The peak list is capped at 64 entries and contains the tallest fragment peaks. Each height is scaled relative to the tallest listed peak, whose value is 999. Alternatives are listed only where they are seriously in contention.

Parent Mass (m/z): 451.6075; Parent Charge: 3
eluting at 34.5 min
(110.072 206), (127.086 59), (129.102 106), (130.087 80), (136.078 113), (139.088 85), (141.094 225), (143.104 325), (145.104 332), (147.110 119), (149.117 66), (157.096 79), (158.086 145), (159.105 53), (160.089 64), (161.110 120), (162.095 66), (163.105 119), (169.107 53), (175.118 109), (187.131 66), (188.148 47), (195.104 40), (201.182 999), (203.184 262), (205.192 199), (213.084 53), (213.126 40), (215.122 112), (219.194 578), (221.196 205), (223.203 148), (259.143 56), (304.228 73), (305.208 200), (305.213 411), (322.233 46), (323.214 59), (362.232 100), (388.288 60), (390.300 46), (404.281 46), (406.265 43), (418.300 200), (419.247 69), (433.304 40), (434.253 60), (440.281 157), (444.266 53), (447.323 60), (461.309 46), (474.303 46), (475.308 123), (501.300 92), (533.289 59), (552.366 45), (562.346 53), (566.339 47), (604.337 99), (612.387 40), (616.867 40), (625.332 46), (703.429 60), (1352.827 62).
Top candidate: [+304.2054]-RGPLTFTTR - 0.80; another sequence or form - 0.20
Peaks accounted for:
305.213,tag ion
175.118,y1
501.300,b2-NH3
259.143,y2-NH3
461.309,b1
625.332,y5
406.265,b5-H2O^2

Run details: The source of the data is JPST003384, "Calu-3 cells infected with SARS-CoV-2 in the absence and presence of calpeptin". Sample origin: Homo sapiens. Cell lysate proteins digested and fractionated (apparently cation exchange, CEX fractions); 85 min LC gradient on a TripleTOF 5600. Conditions of this sample: strain: Calu-3; material: cells. Enzyme: trypsin. Source instrument: TripleTOF 5600.